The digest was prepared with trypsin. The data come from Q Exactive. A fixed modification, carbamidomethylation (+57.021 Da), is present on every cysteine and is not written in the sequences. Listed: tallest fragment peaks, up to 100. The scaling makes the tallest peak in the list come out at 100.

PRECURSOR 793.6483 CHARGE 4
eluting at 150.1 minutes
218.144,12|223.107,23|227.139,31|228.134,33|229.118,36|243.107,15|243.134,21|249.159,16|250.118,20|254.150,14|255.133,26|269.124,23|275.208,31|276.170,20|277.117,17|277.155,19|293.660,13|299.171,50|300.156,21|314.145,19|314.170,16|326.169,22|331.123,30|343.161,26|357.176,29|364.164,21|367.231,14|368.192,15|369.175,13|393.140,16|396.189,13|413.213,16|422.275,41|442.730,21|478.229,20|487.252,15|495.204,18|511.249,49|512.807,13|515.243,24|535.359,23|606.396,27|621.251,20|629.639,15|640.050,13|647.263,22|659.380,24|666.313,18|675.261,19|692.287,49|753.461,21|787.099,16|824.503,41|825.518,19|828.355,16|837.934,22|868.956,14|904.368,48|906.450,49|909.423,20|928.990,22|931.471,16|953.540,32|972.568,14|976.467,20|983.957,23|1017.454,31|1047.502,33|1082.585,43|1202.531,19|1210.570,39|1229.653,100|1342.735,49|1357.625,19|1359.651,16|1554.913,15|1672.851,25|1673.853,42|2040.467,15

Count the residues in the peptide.
A total of 28 residues.

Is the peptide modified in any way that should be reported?
No, there is none to report.

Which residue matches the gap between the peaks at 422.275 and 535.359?
The peaks are 113.084 apart, matching leucine or isoleucine (L/I) with residue mass 113.084.

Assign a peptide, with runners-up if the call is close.
1. LDNYDAPDIANIAISNELFEEAFAIFKK (90%)

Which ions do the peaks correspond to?
- b2, 229.118
- y2, 275.208
- int IAN, 299.171
- int DIA, 300.156
- int PDI, 326.169
- int SNE, 331.123
- b3, 343.161
- int NEL, 357.176
- int DNY, 393.140
- y3, 422.275
- int PDIAN, 511.249
- y4, 535.359
- y5, 606.396
- b5, 621.251
- b6-NH3, 675.261
- b6, 692.287
- y6, 753.461
- y7, 824.503
- b8, 904.368
- y16(2+), 928.990
- y8, 953.540
- b9, 1017.454
- y9, 1082.585
- b11, 1202.531
- y10, 1229.653
- y11, 1342.735
- y14, 1672.851
- y14 M+1, 1673.853

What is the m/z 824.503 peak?
m/z 824.503: y7, the last 7 residues (AFAIFKK), charge 1+.

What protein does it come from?
Clathrin heavy chain (cltcl1, A0A8P4GES1), residues 1047 to 1074 (other genes whose proteins hold it: 1).